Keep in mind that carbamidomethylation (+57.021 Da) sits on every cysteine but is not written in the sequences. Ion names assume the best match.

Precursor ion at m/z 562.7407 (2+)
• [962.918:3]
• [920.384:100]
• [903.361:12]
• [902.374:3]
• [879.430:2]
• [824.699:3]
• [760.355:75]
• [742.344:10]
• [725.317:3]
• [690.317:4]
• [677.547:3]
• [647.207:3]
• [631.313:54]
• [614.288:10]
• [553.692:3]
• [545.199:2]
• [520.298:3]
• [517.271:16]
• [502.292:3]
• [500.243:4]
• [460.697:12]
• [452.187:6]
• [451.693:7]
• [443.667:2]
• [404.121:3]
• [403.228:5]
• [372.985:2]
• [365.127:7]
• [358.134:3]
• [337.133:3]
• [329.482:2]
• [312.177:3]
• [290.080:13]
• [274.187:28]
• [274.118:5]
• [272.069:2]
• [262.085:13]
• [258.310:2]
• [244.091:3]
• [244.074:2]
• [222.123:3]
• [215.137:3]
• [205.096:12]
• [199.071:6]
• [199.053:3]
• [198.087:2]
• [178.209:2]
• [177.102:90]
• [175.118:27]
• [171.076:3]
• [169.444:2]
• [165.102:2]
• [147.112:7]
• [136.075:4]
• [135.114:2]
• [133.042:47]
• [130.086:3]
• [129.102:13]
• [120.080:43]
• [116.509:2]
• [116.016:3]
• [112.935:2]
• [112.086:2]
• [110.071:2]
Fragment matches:
920.384 y7
177.102 a2
760.355 y6
631.313 y5
133.042 imm(C(cam))
120.080 imm(F)
274.187 y2
175.118 y1
517.271 y4
262.085 internal-CE-CO
290.080 internal-CE
460.697 y7++
205.096 b2
903.361 y7-NH3
742.344 y6-H2O
614.288 y5-NH3
365.127 b3
451.693 y7-H2O++
452.187 y7-NH3++
403.228 y3
500.243 y4-NH3
404.121 internal-CEN
902.374 y7-H2O
337.133 a3
244.091 internal-EN
358.134 internal-ENN
272.069 internal-CE-H2O
112.086 imm(R-NH3)
Peptide call: GFCENNEVR
Confidence: 0.99
Error: -4.3 ppm
Bonds covered: 7 of 8
Neutral mass: 1123.467 Da
Stretches of unproven order: G1-F2

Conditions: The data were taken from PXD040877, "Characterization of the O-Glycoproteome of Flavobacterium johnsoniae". Species sampled: Flavobacterium johnsoniae UW101. Experimental condition: strain: UW101; extract: SDS-PAGE gel bands, trypsin digest. The protease here was trypsin. Which instrument? Orbitrap Fusion Lumos.